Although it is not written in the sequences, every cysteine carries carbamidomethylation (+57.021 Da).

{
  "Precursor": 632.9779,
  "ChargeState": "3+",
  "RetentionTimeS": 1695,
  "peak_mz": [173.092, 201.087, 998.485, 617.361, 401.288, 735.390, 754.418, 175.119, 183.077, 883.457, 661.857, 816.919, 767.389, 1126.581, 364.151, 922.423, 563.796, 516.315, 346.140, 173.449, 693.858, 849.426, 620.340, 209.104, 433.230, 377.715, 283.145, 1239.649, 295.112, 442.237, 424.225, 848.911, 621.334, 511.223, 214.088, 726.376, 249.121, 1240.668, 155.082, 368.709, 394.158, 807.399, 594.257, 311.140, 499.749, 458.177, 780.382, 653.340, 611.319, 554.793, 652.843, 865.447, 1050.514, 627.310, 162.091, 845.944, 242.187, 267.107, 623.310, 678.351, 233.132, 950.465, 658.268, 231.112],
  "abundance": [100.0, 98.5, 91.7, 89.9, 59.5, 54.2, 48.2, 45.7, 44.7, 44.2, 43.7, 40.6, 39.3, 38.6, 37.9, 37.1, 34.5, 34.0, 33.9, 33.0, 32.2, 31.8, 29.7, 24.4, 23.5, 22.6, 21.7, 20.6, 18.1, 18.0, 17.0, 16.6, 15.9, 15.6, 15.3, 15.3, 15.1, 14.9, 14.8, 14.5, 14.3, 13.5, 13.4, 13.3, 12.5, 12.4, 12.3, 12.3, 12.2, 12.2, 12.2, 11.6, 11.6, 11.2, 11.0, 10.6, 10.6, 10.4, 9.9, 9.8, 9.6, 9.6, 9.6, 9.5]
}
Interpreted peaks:
175.12 → y1
401.29 → y3
516.32 → y4
617.36 → y5
754.42 → y6
377.72 → y6^2
883.46 → y7
442.24 → y7^2
998.49 → y8
499.75 → y8^2
1126.58 → y9
563.80 → y9^2
620.34 → y10^2
693.86 → y11^2
767.39 → y12^2
848.91 → y13^2
201.09 → b2
364.15 → b3
511.22 → b4
368.71 → y6-H2O^2
865.45 → y7-H2O
433.23 → y7-H2O^2
554.79 → y9-H2O^2
661.86 → y11-CH4SO^2
735.39 → y12-CH4SO^2
816.92 → y13-CH4SO^2
183.08 → b2-H2O
346.14 → b3-H2O
594.26 → b5-CH4SO
950.47 → b8-CH4SO
173.09 → a2
627.31 → precursor-NH3^3
242.19 → internal LK
267.11 → internal EH
283.15 → internal YF-CO
295.11 → internal FM(ox)
311.14 → internal YF
458.18 → internal YFM(ox)
Best candidate: (+26)-SSYFM(ox)LKDEHTDLLR, probability 90%
Calculated monoisotopic mass: 1895.9087 Da
Precursor error: +1.6 ppm
Backbone bonds with an ion: 12 of 14
From protein: 2-hydroxyglutaryl-CoA dehydratase D-component (hgdB, D5RC19)
Protein positions: 202-216
Protein's organism: Fusobacterium nucleatum
Observed mass: 1895.912 Da
Order not shown by the fragments: S1-S2

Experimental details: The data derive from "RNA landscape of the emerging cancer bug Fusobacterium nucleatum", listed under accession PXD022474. Sample species: Fusobacterium nucleatum subsp. nucleatum ATCC 23726. Sample details: strain: ATCC 23726. Digested with trypsin. Spectra were recorded on Orbitrap Fusion using HCD fragmentation.